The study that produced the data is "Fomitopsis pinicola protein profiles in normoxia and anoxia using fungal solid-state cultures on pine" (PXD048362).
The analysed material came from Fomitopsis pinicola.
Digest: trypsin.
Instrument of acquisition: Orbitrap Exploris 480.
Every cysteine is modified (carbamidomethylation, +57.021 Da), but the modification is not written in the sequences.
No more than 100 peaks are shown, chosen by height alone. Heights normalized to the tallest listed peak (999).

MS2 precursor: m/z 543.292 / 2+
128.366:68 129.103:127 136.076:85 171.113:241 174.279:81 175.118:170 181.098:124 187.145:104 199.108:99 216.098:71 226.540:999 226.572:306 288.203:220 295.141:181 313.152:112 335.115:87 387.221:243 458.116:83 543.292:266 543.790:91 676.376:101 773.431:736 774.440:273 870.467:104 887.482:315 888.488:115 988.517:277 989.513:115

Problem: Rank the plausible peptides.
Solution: PTNPMKELR
ID confidence: firm, 99%

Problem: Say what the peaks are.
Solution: a2 171.11; y1 175.12; b2-H2O 181.10; b2 199.11; TN internal 216.10; y2 288.20; b3-H2O 295.14; b3 313.15; y6 2+ 387.22; p 2+ 543.29; p 2+ M+1 543.79; y5 676.38; y6 773.43; y6 M+1 774.44; y7-NH3 870.47; y7 887.48; y7 M+1 888.49; y8 988.52; y8 M+1 989.51

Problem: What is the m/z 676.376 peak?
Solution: The peak at m/z 676.376 is the ion y5, which here means the last 5 residues (MKELR), charge 1+.

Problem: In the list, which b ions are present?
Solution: b2 and b3.

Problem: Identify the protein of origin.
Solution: 60S ribosomal protein L11 (DAEQUDRAFT_729188, A0A165NT08, Daedalea quercina), residues 8 to 16 (not unique: other genes encoding it, 1).